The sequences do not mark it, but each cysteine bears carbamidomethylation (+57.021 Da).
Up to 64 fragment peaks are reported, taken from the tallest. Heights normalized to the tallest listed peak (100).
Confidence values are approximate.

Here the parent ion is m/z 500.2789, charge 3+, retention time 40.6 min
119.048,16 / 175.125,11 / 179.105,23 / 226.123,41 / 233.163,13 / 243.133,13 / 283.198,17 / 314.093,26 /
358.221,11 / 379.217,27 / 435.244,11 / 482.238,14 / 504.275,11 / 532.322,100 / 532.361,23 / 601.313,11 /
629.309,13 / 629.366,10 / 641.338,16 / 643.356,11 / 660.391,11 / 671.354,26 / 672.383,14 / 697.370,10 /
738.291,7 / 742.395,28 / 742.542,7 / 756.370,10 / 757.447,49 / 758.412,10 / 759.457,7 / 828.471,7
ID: LEDSLLAPQPFLR
How sure: high, 90%
Also possible: nothing close
Chemical formula: C69H111N17O20
Precursor mass error: -2.8 ppm
Cleavages seen: 5 of 12
Protein: Leucine-rich HEV glycoprotein (Lrg1, Q91XL1)
Taxon: Mus musculus
Observed mass: 1497.815 Da
Order not fixed by the main ion series: L1-E2, D3-L6, P10-R13
Ions assigned: 532.32: y4 | 660.39: y5 | 757.45: y6 | 379.22: y6^2+ | 828.47: y7 | 243.13: b2 | 671.35: b6 | 742.40: b7 | 643.36: y5-NH3

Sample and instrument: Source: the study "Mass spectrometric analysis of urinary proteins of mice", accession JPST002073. Material from Mus musculus was analysed. Enzyme used for proteolysis: trypsin. Tandem mass spectra were obtained on TripleTOF 5600.